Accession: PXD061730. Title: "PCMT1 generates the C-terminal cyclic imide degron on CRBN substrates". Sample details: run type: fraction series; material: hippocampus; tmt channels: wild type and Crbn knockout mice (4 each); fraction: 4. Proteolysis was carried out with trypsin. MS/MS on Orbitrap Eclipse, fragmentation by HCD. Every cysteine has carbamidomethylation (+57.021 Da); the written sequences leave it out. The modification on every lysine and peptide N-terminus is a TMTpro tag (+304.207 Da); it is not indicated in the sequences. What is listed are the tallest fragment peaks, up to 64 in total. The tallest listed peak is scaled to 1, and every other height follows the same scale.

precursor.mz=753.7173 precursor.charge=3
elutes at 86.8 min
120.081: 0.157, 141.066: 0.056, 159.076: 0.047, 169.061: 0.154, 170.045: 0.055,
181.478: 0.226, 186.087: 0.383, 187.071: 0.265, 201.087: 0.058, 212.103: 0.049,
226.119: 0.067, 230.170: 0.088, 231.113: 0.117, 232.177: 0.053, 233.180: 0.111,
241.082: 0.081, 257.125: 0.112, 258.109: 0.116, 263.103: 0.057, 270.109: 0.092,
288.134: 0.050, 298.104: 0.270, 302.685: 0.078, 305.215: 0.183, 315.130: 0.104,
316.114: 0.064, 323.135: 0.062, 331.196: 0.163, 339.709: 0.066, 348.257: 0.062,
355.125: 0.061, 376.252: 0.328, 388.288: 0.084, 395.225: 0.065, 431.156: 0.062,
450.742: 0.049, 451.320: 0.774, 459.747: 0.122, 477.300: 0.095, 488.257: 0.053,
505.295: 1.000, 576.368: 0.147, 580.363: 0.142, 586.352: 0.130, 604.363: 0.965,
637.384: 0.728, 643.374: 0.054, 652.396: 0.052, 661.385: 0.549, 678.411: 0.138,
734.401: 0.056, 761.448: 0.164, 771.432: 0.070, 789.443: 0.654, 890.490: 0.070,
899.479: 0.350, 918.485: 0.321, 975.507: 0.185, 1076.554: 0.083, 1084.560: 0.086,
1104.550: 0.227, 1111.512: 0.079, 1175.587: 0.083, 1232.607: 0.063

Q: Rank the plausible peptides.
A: AEVGQEGEAGQFDGEK
Probability: 0.99

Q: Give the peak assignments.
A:
- 120.081: imm. F
- 159.076: int. EG-CO
- 169.061: int. EG-H2O
- 186.087: int. GQ
- 187.071: int. EG
- 201.087: int. EA
- 257.125: int. AGQ
- 258.109: int. QE
- 263.103: int. FD
- 298.104: int. EGE-H2O
- 305.215: cleaved tag
- 315.130: int. GQE
- 316.114: int. EGE
- 348.257: a1
- 376.252: b1
- 451.320: y1
- 477.300: a2
- 505.295: b2
- 576.368: a3
- 580.363: y2
- 586.352: b3-H2O
- 604.363: b3
- 637.384: y3
- 643.374: b4-H2O
- 661.385: b4
- 734.401: y4-H2O
- 761.448: a5
- 771.432: b5-H2O
- 789.443: b5
- 890.490: a6
- 899.479: y5
- 918.485: b6
- 975.507: b7
- 1076.554: a8
- 1084.560: y7
- 1104.550: b8
- 1175.587: b9
- 1232.607: b10

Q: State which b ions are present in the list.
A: b1, b2, b3, b4, b5, b6, b7, b8, b9 and b10.

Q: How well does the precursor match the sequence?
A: Theory gives m/z 753.7177; the error is then -0.5 ppm.

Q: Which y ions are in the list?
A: y1, y2, y3, y5 and y7.